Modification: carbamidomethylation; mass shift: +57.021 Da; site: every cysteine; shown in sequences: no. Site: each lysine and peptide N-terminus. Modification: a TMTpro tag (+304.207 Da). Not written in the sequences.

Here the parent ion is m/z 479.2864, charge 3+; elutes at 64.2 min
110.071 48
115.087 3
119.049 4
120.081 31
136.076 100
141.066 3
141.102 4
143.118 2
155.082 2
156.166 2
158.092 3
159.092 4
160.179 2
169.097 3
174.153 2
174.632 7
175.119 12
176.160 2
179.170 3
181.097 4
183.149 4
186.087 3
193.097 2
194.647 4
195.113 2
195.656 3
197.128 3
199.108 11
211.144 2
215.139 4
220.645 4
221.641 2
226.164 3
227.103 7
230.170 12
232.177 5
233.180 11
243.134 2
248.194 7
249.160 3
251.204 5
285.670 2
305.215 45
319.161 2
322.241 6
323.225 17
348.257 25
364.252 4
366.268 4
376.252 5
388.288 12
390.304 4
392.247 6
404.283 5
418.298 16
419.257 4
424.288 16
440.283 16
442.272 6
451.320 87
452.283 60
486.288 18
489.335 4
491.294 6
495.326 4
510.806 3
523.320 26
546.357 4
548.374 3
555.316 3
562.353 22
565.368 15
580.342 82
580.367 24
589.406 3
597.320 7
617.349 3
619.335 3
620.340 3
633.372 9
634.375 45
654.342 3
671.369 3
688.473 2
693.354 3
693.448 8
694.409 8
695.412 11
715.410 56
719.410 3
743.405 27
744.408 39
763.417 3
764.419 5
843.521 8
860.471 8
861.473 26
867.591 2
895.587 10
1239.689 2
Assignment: FAGYIEK
How sure: very likely, 95%
Calculated mass: 1434.8368 Da; Mass error: +0.4 ppm; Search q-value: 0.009; Protein: Neurofilament medium polypeptide (Nefm, P12839); Location: 111-117; Species: Rattus norvegicus; Observed mass: 1434.837 Da; Residues the ladder does not order: none
Fragment assignments:
451.320	y1
226.164	y1²⁺
580.367	y2
693.448	y3
452.283	b1
523.320	b2
580.342	b3
743.405	b4
562.353	y2-H2O
424.288	a1
495.326	a2
715.410	a4
215.139	internal IE-CO
243.134	internal IE
120.081	imm(F)
136.076	imm(Y)
305.215	cleaved tag

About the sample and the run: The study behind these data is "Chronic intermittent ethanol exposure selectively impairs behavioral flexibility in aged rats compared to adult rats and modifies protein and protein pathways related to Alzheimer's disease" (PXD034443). Sample source (organism): Rattus norvegicus. Recorded for this sample: material: hippocampus; time: aged (70 weeks old at start); tmt mix: ethanol gavage and water gavage rats; fraction: 13. Peptides were produced with trypsin as the protease. The peptides were measured on Q Exactive HF.